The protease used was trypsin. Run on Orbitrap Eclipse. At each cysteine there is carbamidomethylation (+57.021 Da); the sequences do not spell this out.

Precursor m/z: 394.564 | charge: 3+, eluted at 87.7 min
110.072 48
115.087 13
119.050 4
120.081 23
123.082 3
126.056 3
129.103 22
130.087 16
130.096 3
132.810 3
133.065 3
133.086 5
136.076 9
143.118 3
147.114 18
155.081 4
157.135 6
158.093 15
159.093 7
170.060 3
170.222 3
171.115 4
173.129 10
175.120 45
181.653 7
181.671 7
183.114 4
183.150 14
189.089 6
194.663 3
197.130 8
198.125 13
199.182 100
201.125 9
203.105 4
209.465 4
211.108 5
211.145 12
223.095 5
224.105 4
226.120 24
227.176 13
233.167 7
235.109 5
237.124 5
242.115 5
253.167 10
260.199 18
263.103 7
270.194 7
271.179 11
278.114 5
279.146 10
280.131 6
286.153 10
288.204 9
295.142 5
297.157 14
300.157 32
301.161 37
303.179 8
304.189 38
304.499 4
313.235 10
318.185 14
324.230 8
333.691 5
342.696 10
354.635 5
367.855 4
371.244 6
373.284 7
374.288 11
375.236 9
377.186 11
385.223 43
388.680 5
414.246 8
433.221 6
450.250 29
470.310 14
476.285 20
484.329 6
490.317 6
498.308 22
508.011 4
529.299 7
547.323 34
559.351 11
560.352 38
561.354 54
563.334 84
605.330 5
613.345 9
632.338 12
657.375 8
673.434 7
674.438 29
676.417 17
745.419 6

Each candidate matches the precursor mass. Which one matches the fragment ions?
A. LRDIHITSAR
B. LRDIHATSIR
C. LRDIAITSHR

Best fit: B
b and y ions matched: 7 for A, 10 for B and 6 for C.

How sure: 0.99
Peak assignments:
  110.072 Imm-H
  175.120 y1
  385.223 b3
  547.323 y5
  498.308 b4
  476.285 y4
  158.093 y1-NH3
  318.185 b5^2+
  470.310 a4
  271.179 y2-NH3
  342.696 y6^2+
  253.167 b2-NH3
  288.204 y2
  375.236 y3
  270.194 b2
  333.691 y6-H2O^2+